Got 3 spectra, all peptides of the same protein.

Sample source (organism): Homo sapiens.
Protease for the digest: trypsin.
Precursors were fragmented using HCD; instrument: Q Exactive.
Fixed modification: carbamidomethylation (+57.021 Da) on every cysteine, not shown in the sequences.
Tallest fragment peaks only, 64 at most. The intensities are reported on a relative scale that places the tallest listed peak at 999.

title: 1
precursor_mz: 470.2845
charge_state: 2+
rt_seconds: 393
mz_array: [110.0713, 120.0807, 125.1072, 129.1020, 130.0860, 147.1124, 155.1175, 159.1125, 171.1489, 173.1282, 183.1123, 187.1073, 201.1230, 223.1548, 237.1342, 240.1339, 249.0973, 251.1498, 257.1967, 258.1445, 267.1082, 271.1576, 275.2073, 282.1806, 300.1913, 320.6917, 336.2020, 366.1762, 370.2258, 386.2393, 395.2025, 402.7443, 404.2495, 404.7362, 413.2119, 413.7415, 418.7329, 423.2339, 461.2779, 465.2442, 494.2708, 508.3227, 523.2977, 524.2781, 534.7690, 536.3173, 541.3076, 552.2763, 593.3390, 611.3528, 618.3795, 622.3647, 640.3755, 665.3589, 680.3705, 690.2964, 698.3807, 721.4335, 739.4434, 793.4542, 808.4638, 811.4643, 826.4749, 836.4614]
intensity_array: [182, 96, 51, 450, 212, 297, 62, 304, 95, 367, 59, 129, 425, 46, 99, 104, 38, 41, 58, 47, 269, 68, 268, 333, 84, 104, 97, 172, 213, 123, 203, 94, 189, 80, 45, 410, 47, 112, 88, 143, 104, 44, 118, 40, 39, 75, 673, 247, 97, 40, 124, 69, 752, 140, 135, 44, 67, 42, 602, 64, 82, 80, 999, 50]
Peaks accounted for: 147.1124 y1 +K, 275.2073 y2 +K, 404.2495 y3 +E, 541.3076 y4 +H, 271.1576 y4^2+, 640.3755 y5 +V, 320.6917 y5^2+, 739.4434 y6 +V, 370.2258 y6^2+, 826.4749 y7 +S, 413.7415 y7^2+, 201.1230 b2 +LS, 300.1913 b3 +V, 536.3173 b5 +VH, 665.3589 b6 +E, 793.4542 b7 +K, 129.1020 y1-H2O, 130.0860 y1-NH3, 257.1967 y2-H2O, 386.2393 y3-H2O, 523.2977 y4-H2O, 524.2781 y4-NH3, 622.3647 y5-H2O, 721.4335 y6-H2O, 808.4638 y7-H2O, 404.7362 y7-H2O^2+, 183.1123 b2-H2O, 282.1806 b3-H2O, 173.1282 a2, 508.3227 a5, 461.2779 precursor-H2O^2+, 159.1125 SV-CO internal, 187.1073 SV internal, 237.1342 VH internal, 240.1339 EK-H2O internal, 249.0973 HE-H2O internal, 258.1445 EK internal, 267.1082 HE internal, 336.2020 VVH internal, 366.1762 VHE internal, 395.2025 HEK internal, 423.2339 SVVH internal, 465.2442 VVHE internal, 494.2708 VHEK internal, 110.0713 Imm-H
First choice: LSVVHEKK (0.99)

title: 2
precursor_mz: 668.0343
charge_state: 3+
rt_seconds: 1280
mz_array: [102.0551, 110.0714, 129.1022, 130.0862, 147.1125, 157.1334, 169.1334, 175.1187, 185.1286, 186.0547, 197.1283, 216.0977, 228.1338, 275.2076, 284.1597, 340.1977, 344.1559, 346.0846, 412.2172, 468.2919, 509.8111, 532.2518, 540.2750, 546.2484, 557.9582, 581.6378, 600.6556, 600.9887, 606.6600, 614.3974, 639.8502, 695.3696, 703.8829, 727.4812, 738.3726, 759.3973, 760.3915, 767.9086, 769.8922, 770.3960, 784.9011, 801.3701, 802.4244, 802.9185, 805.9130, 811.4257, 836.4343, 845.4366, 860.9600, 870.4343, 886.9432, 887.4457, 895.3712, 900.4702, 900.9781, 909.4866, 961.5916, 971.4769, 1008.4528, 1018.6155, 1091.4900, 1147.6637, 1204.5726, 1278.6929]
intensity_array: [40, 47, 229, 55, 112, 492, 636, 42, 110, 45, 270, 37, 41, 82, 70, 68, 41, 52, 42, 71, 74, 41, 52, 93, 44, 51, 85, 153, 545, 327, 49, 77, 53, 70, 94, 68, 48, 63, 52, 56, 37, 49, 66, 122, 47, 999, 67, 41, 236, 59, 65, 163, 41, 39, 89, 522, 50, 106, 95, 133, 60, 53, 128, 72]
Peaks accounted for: 147.1125 y1 +K, 275.2076 y2 +K, 614.3974 y5 +PNK, 727.4812 y6 +L, 961.5916 y8 +PH, 1018.6155 y9 +G, 509.8111 y9^2+, 1147.6637 y10 +E, 1278.6929 y11 +M, 639.8502 y11^2+, 703.8829 y12^2+ +Q, 767.9086 y13^2+ +Q, 811.4257 y14^2+ +S, 860.9600 y15^2+ +V, 909.4866 y16^2+ +P, 606.6600 y16^3+, 185.1286 b2 +AI, 129.1022 y1-H2O, 130.0862 y1-NH3, 695.3696 y12-NH3^2+, 759.3973 y13-NH3^2+, 802.4244 y14-H2O^2+, 802.9185 y14-NH3^2+, 900.9781 y16-NH3^2+, 157.1334 a2, 169.1334 PV-CO internal, 197.1283 PV internal, 216.0977 SQ internal, 284.1597 PVS internal, 340.1977 PNK internal, 344.1559 SQQ internal, 412.2172 PVSQ internal, 468.2919 PNKK internal, 540.2750 PVSQQ internal, 102.0551 Imm-E, 110.0714 Imm-H
First choice: AIPVSQQMEGPHLPNKKK (0.99)

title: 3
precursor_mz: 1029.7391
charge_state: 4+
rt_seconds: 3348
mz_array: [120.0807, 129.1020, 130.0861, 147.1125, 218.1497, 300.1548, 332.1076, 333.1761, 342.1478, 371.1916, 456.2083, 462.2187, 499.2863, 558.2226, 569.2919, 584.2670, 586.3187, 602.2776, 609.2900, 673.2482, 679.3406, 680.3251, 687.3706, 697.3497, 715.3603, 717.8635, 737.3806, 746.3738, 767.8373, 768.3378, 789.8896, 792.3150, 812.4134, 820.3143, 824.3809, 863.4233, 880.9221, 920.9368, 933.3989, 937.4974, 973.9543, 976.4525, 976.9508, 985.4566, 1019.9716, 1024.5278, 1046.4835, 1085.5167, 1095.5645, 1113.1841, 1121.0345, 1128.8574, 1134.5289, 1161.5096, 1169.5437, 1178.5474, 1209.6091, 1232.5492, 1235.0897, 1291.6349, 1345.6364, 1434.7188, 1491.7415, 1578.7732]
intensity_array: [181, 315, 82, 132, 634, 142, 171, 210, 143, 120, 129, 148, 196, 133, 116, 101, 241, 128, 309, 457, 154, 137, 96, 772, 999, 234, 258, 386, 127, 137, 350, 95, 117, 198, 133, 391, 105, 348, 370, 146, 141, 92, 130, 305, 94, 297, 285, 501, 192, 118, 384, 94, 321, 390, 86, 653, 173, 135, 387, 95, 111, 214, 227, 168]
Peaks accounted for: 147.1125 y1 +K, 218.1497 y2 +A, 333.1761 y3 +D, 462.2187 y4 +E, 609.2900 y5 +F, 737.3806 y6 +K, 937.4974 y8 +SL, 1024.5278 y9 +S, 1095.5645 y10 +A, 1209.6091 y11 +N, 1434.7188 y13 +PQ, 717.8635 y13^2+, 1491.7415 y14 +G, 746.3738 y14^2+, 1578.7732 y15 +S, 789.8896 y15^2+, 863.4233 y16^2+ +F, 920.9368 y17^2+ +D, 985.4566 y18^2+ +E, 1085.5167 y20^2+ +LS, 1121.0345 y21^2+ +A, 1178.5474 y22^2+ +D, 1235.0897 y23^2+ +L, 1291.6349 y24^2+ +L, 1134.5289 y31^3+, 602.2776 b5, 715.3603 b6 +L, 812.4134 b7 +P, 767.8373 b13^2+, 824.3809 b14^2+ +L, 880.9221 b15^2+ +L, 973.9543 b17^2+ +DA, 129.1020 y1-H2O, 130.0861 y1-NH3, 976.4525 y18-H2O^2+, 976.9508 y18-NH3^2+, 1019.9716 y19-H2O^2+, 1169.5437 y22-H2O^2+, 456.2083 b4-H2O, 584.2670 b5-H2O, 697.3497 b6-H2O, 687.3706 a6, 300.1548 LDA internal, 332.1076 SED internal, 342.1478 PPM[+15.9949] internal, 371.1916 EQL internal, 499.2863 KEQL internal, 558.2226 PPM[+15.9949]SE internal, 673.2482 PPM[+15.9949]SED internal, 120.0807 Imm-F, 768.3378 b13^2+ M+1
First choice: ESKEQLPPM[+15.9949]SEDFLLDALSEDFSGPQNASSLKFEDAK (0.99)

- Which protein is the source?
  Calpastatin (CAST, P20810).

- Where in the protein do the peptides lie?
  AIPVSQQMEGPHLPNKKK (8-25), LSVVHEKK (44-51), ESKEQLPPMSEDFLLDALSEDFSGPQNASSLKFEDAK (498-534).

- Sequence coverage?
  Coverage: 63 of 708 residues, 9%.